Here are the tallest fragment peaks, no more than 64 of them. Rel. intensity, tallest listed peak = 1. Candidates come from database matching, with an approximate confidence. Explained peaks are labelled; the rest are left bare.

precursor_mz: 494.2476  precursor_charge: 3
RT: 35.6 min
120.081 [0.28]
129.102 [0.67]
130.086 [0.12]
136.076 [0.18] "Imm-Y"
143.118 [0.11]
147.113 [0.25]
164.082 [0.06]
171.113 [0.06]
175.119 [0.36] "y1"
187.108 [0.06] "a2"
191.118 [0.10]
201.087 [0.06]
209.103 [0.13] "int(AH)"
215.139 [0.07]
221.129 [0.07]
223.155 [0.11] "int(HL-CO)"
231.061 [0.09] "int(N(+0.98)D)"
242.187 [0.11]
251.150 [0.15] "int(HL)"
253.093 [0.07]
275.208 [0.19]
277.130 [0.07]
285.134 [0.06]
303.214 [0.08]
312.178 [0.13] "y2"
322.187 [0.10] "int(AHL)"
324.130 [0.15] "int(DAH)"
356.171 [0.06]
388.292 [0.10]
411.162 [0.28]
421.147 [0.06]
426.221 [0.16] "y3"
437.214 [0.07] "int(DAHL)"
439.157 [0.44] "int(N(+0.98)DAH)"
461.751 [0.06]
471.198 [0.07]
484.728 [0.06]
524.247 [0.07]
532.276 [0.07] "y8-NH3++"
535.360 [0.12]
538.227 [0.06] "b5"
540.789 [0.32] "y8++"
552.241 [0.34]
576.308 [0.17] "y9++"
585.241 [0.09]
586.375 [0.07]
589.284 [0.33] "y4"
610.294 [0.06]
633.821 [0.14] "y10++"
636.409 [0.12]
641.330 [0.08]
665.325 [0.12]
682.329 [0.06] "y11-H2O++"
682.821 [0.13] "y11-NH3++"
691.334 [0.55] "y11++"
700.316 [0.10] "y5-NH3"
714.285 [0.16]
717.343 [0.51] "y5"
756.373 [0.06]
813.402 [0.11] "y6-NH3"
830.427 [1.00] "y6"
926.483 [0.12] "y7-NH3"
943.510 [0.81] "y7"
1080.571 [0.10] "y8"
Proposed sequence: VN(+0.98)DAHLLQYNHR
Assignment confidence: very strong
Chemical formula: C64H97N21O20
Source protein: Galectin-3 (LGALS3, P17931)
Precursor neutral mass: 1479.721 Da
Order not shown by the fragments: none
Probable second peptide in the scan: AFHDNEETFLKK/3 at m/z 493.58, with y1 147.113, y2 275.208, b3 356.171, y3 388.292, b4 471.198, y4 535.360, b5 585.241, y5 636.409, b6 714.285

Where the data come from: Source species: Homo sapiens. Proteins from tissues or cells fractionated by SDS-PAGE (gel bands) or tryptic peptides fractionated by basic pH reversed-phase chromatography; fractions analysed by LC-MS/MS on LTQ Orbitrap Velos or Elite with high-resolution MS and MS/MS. Sample details: clinical group: histologically normal; time: fetal; material: gut; extract: basic reversed-phase peptide fractionation; method: basic reversed-phase fractionation, LTQ Orbitrap Elite; fraction: 05. Fragmentation was carried out by HCD.